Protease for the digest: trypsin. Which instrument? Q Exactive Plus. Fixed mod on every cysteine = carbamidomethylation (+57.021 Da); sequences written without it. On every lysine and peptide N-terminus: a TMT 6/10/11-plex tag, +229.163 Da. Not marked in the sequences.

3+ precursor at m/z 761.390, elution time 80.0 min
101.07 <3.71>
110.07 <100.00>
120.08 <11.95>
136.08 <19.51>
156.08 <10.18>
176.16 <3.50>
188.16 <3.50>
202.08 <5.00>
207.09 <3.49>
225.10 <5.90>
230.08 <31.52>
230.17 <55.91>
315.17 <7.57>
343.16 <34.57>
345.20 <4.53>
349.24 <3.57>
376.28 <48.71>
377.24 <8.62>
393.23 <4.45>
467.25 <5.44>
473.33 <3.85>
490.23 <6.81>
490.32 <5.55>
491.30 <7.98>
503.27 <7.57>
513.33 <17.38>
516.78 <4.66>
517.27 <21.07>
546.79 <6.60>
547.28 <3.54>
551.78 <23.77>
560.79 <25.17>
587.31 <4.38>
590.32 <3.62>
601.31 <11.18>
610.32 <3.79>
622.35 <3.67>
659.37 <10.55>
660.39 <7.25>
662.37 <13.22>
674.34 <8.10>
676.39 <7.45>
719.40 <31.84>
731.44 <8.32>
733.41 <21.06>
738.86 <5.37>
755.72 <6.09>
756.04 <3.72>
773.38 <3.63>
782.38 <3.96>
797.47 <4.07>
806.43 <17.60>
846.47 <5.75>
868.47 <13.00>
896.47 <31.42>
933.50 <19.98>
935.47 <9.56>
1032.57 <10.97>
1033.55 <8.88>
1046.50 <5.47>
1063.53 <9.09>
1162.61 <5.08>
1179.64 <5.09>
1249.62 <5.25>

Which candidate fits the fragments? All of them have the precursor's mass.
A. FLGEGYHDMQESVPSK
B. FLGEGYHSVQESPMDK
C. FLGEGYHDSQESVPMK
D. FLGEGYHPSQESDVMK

B fits best. b and y ions matched to peaks: 8 for A, 20 for B, 8 for C and 8 for D.

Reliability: secure, 99%
Ions assigned: 110.07 -> imm. H; 230.17 -> tag ion; 376.28 -> y1; 719.40 -> y4; 896.47 -> b6; 560.79 -> b8 2+; 551.78 -> b8-H2O 2+; 517.27 -> b7 2+; 733.41 -> b5; 136.08 -> imm. Y; 806.43 -> y5; 868.47 -> a6; 120.08 -> imm. F; 601.31 -> b9-H2O 2+; 935.47 -> y6; 1063.53 -> y7; 377.24 -> b1; 674.34 -> b10 2+; 491.30 -> y2; 315.17 -> internal SVQ; 676.39 -> b4; 755.72 -> parent-NH3 3+; 225.10 -> internal HS; 490.32 -> b2; 1046.50 -> y7-NH3; 738.86 -> b11 2+; 1249.62 -> y9; 1162.61 -> y8; 782.38 -> b12 2+; 610.32 -> b9 2+; 101.07 -> imm. Q; 622.35 -> y3; 773.38 -> b12-H2O 2+; 349.24 -> a1; 207.09 -> internal HS-H2O